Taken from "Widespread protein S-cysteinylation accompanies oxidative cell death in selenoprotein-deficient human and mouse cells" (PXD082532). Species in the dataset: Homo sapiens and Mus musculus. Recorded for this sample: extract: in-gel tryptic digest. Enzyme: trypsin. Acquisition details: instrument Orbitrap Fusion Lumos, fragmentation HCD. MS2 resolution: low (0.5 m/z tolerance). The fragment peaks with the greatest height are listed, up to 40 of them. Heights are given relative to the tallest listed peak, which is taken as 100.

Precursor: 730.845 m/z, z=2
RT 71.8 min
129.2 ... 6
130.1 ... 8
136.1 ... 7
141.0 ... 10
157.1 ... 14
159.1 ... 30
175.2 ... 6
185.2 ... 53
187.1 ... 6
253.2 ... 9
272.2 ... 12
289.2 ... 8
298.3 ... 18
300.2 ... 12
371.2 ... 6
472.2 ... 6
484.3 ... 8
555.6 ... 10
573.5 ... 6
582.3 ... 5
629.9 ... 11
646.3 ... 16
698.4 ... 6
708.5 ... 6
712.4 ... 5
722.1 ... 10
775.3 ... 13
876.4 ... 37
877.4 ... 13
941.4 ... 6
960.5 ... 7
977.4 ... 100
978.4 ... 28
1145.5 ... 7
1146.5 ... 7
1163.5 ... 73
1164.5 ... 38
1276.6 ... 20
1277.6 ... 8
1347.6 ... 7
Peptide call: IAIWTTEC[+125.0477]ENR, 99%
Formula: C63H97N17O21S | Calculated mass: 1459.6766 Da | Intensity explained: 84% | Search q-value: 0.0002 | Precursor neutral mass: 1459.675 Da
Explained peaks:
- a2 or y1-H2O, 157.1
- immonium W, 159.1
- y1, 175.2
- b2, 185.2
- y2-NH3, 272.2
- y2, 289.2
- b3, 298.3
- b4, 484.3
- y8-H2O^2, 573.5
- y8^2, 582.3
- y9-H2O^2, 629.9
- y4, 646.3
- precursor-H2O^2, 722.1
- y5, 775.3
- y6, 876.4
- y6 isotope, 877.4
- y7-NH3, 960.5
- y7, 977.4
- y7 isotope, 978.4
- y8-H2O, 1145.5
- y8-NH3, 1146.5
- y8, 1163.5
- y8 isotope, 1164.5
- y9, 1276.6
- y9 isotope, 1277.6
- y10, 1347.6